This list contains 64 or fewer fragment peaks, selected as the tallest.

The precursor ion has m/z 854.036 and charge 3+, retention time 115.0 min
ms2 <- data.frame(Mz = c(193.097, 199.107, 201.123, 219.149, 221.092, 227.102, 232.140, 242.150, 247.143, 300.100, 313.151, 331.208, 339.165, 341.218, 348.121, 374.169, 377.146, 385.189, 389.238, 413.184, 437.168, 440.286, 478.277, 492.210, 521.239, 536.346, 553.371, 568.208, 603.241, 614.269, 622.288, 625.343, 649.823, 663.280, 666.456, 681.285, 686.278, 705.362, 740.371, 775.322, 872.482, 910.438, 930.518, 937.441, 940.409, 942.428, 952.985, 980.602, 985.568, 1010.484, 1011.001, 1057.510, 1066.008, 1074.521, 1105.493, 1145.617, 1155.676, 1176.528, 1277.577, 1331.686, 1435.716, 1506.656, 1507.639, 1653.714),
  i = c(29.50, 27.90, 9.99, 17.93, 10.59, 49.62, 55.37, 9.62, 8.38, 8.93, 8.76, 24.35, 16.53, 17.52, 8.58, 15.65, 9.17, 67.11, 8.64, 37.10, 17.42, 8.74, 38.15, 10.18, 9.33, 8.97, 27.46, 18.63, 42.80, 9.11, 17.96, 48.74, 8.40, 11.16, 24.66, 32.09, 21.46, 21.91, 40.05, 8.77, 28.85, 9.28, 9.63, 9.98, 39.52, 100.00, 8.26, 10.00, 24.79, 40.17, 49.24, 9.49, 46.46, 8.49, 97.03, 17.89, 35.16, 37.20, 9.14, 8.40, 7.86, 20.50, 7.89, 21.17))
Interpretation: GYTDMLPEFGGDTAYSDDFFVGR
Match confidence: high
Modifications: none
Molecular formula: C115H158N26O39S
Calculated mass: 2559.0900 Da
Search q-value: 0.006
From protein: Outer membrane porin F (ompF, P02931)
Fragment matches: y8 at 942.428; y9 at 1105.493; y2 at 232.140; int(PE) at 227.102; y5 at 625.343; int(PEFGGD) at 603.241; y6 at 740.371; y17^2+ at 940.409; y4 at 478.277; y10 at 1176.528; b6 at 681.285; a2 at 193.097; int(PE-CO) at 199.107; y3 at 331.208; y15 at 1653.714; y14 at 1506.656; b5 at 568.208; int(FV-CO) at 219.149; b4 at 437.168; int(PEF) at 374.169; b6-H2O at 663.280; b2 at 221.092; int(FGGD) at 377.146; y11 at 1277.577; int(TDM) at 348.121; int(FV) at 247.143

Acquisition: The sample is from Escherichia coli. Benchmark for protein-based stable isotope probing (Protein-SIP) algorithms. Escherichia coli was grown to near-complete labeling on M9 glucose in which 1% or 10% of the glucose was single-carbon (13C2) or fully labeled (13C1-6) 13C glucose, in triplicate cultures. Labeled cells were then mixed with unlabeled cells at fixed ratios (50% to 99% unlabeled) to test quantification of partial labeling. Sample details: strain: K-12; material: cell pellet; medium: M9 minimal medium with glucose. enzyme=trypsin. Data were collected with HCD fragmentation on Q Exactive Plus.